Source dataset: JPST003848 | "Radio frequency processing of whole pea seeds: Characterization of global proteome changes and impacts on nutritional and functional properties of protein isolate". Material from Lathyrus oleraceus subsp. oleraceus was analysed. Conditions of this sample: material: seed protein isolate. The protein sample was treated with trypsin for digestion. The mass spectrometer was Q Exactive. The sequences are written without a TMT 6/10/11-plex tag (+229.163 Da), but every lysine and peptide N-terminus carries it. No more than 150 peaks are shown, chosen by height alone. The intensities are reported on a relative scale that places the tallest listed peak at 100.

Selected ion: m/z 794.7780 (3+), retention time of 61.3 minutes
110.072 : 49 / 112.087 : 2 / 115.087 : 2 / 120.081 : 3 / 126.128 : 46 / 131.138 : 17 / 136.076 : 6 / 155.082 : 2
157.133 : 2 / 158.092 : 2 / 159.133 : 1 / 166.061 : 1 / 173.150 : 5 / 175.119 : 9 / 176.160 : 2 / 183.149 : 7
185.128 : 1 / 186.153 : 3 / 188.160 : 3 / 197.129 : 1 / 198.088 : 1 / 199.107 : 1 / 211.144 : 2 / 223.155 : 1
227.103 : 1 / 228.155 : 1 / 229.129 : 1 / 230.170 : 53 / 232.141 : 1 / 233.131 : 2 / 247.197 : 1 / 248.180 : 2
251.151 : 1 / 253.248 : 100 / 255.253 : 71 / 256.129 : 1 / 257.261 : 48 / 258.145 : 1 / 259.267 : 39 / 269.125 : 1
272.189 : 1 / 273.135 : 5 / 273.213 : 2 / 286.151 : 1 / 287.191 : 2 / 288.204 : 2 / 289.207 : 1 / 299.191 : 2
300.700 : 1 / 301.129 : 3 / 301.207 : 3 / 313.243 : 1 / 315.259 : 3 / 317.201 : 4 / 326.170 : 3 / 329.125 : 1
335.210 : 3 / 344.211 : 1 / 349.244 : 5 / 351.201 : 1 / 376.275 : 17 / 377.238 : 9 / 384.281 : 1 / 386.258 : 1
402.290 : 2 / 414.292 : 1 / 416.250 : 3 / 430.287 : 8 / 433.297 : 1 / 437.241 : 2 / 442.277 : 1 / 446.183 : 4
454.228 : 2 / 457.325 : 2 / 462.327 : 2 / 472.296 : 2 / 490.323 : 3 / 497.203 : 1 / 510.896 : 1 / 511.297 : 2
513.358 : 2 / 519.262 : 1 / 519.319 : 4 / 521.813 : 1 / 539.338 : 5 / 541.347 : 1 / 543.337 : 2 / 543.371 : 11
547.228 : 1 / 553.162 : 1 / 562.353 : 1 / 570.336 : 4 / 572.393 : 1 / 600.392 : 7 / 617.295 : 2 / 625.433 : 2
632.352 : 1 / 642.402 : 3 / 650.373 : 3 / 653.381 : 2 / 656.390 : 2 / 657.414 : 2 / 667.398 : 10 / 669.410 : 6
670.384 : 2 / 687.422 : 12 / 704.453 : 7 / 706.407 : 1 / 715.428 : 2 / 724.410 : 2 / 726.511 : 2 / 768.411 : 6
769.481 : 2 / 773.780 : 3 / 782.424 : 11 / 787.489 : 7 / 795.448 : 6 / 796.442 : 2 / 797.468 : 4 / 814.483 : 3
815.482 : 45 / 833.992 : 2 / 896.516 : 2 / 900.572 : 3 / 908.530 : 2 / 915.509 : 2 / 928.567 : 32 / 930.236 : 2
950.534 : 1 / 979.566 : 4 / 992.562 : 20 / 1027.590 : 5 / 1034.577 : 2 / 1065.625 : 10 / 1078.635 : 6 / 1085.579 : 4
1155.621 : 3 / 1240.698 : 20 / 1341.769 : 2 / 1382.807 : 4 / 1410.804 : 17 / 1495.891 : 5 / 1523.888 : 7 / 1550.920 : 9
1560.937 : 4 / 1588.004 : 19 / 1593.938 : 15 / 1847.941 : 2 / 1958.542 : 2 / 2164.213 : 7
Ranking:
  FIYDKDVAIAAM(ox)GPIQR (prob. 0.90)
PTMs: oxidation on M12
Molecular formula: C103[13C]8H178N24[15N]2O29S
Calculated mass: 2381.3183 Da
Cleavages seen: 10 of 16
Protein: mitochondrial processing peptidase (KIW84_034697, A0A9D4Y4M4)
Organism: Pisum sativum
Annotated peaks: 175.119 y1 | 570.336 y5 | 377.238 b1 | 490.323 b2 | 653.381 b3 | 768.411 b4 | 1240.698 b6 | 670.384 b7^2 | 1410.804 b8 | 1523.888 b9 | 158.092 y1-NH3 | 286.151 y2-NH3 | 724.410 y7-CH4SO | 795.448 y8-CH4SO | 908.530 y9-CH4SO | 979.566 y10-CH4SO | 1078.635 y11-CH4SO | 1550.920 y13-CH4SO | 349.244 a1 | 462.327 a2 | 1382.807 a8 | 1495.891 a9 | 112.087 immonium R-NH3 | 120.081 immonium F | 136.076 immonium Y | 230.170 whole tag | 126.128 reporter ion | 131.138 reporter ion